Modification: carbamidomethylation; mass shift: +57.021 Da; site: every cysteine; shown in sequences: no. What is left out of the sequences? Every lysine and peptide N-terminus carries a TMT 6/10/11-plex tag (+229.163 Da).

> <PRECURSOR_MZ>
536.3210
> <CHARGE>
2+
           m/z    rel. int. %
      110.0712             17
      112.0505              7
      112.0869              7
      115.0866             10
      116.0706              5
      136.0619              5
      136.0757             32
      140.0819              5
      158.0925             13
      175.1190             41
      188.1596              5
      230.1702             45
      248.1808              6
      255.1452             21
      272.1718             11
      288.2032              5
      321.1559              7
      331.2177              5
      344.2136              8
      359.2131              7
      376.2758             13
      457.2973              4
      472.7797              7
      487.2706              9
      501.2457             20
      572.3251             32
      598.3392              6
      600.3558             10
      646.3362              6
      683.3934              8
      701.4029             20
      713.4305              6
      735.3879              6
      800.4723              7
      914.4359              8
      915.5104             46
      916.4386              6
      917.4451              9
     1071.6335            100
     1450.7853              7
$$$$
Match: EQLSIPR, 0.95
PTMs: only the fixed ones | Molecular formula: C44[13C]4H83N12[15N]O14 | Monoisotopic mass: 1070.6287 Da | Matched intensity: 48% | Backbone bonds with an ion: 5 of 6 | Organism: Homo sapiens | Precursor neutral mass: 1070.627 Da | Order not fixed by the main ion series: S4-I5
Fragment matches:
112.0869,imm R-NH3
158.0925,y1-NH3
175.1190,y1
230.1702,whole tag
255.1452,y2-NH3
272.1718,y2
331.2177,a1
359.2131,b1
487.2706,b2
600.3558,b3
713.4305,y6
800.4723,b5
1071.6335,prec

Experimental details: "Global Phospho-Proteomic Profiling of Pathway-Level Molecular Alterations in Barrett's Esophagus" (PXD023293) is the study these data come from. Sample species: Homo sapiens. Recorded for this sample: material: esophageal biopsy; multiplexed: Barrett's esophagus, paired adjacent normal and non-Barrett's control biopsies. The digesting enzyme was trypsin. These spectra were measured on Q Exactive HF-X. Fragment m/z values are singly charged equivalents where a charge could be assigned, and as recorded otherwise.